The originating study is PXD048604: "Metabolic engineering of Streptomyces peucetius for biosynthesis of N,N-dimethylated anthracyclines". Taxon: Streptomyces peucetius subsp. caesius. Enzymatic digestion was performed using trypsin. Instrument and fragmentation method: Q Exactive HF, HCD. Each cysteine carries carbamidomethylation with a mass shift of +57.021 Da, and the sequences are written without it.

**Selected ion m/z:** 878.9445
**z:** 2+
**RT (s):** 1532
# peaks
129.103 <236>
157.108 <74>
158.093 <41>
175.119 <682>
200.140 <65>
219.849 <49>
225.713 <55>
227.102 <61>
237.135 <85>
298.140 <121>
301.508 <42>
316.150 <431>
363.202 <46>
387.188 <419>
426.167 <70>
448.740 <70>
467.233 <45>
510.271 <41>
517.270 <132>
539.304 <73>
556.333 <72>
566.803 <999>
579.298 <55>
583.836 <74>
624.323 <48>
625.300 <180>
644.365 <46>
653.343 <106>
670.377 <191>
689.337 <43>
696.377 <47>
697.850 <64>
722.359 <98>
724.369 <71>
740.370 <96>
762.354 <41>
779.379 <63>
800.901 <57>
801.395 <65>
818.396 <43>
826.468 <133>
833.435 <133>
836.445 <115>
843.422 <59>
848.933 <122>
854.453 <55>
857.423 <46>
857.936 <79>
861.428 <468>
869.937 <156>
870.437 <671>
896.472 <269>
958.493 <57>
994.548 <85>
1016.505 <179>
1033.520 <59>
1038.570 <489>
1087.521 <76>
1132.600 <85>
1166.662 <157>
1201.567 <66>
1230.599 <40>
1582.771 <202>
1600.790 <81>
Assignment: AKYFDVHPENPQRR
Probability correct: 0.90
Modified residues: none
Calculated mass: 1755.8805 Da
Mass error: -3.4 ppm
Backbone bonds with an ion: 10 of 13
Protein match: L-threonylcarbamoyladenylate synthase (OGH68_02020, A0ABY6I083)
Protein's organism: Streptomyces peucetius
Neutral mass: 1755.874 Da
Identified fragments: 566.803 -> y9++, 175.119 -> y1, 870.437 -> parent-NH3++, 861.428 -> b7, 896.472 -> y7, 1582.771 -> b13, 670.377 -> y5, 625.300 -> b5, 1016.505 -> y8-NH3, 869.937 -> parent-H2O++, 833.435 -> a7, 517.270 -> y8++, 653.343 -> y5-NH3, 722.359 -> PENPQR internal, 1132.600 -> y9, 237.135 -> VH internal, 1087.521 -> b9, 157.108 -> y1-H2O, 539.304 -> y4-NH3, 556.333 -> y4, 724.369 -> b6, 426.167 -> YFD internal, 448.740 -> y7++, 1201.567 -> b10, 200.140 -> b2, 697.850 -> y11++, 779.379 -> y12++, 227.102 -> PE internal, 1033.520 -> y8, 843.422 -> y13++, 624.323 -> y10++, 696.377 -> a6, 363.202 -> b3, 689.337 -> y11-NH3++, 158.093 -> y1-NH3, 510.271 -> b4, 1230.599 -> y10-NH3